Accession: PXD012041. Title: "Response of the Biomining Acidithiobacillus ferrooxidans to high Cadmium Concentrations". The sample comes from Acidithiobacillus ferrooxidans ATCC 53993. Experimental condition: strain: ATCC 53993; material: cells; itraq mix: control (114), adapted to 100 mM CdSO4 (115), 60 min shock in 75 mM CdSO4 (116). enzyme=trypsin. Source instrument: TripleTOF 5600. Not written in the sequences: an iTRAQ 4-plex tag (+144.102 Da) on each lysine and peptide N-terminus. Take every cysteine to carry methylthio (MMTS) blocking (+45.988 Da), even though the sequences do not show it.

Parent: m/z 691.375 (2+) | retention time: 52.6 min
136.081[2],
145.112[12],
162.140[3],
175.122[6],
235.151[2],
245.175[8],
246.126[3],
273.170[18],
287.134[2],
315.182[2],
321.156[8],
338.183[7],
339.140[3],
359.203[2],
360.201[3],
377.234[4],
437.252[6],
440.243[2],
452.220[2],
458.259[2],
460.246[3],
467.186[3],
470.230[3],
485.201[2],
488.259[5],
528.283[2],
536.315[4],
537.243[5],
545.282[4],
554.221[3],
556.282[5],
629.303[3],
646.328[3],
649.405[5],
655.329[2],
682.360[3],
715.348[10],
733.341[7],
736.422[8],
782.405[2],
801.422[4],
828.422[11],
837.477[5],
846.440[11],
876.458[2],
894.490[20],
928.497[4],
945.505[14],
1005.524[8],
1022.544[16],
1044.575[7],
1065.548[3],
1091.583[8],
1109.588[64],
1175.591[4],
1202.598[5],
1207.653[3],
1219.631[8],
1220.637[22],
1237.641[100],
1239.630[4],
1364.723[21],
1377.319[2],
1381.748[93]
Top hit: QSQGTSLVVYR
Assignment confidence: high
Other candidates: none in contention
PTMs: only the fixed ones; Chemical formula: C57[13C]3H100N17[15N]O19; Matched intensity: 58%; Source protein: Ribulose bisphosphate carboxylase small subunit 2 (cbbS2, Q07088); Organism: Acidithiobacillus ferrooxidans; Neutral mass: 1380.735 Da; Order taken from the database: none
Annotation:
245.175: a1
273.170: b1
287.134: int QGT
321.156: y2-NH3
338.183: y2
360.201: b2
437.252: y3
488.259: b3
536.315: y4
545.282: b4
629.303: b5-NH3
646.328: b5
649.405: y5
715.348: b6-H2O
736.422: y6
828.422: b7-H2O
837.477: y7
846.440: b7
894.490: y8
928.497: b8-NH3
945.505: b8
1005.524: y9-NH3
1022.544: y9
1044.575: b9
1091.583: y10-H2O
1109.588: y10
1207.653: b10
1381.748: parent